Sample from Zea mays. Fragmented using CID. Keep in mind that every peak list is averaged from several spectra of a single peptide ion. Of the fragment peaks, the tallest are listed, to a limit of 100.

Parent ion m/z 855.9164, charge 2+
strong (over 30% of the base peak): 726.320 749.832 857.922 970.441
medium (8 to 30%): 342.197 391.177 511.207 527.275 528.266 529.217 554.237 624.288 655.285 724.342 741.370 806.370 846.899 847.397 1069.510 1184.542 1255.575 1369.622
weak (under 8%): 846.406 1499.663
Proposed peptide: VIENAN[Deamidated]VIMATYEDK, probability 99%
Molecular formula: C74H119N17O27S
Bond coverage: 11 of 14
Residues the ladder does not order: I8-M9, E13-K15
Marked peaks: y3 at 391.177, y4 at 554.237, y5 at 655.285, y6 at 726.320, y8 at 970.441, y9 at 1069.510, y10 at 1184.542, y11 at 1255.575, y12 at 1369.622, y13 2+ at 749.832, y14 2+ at 806.370, b3 at 342.197, b5 at 527.275, b7 at 741.370, b6-H2O at 624.288, b7-NH3 at 724.342, precursor-H2O 2+ at 846.899, precursor-NH3 2+ at 847.397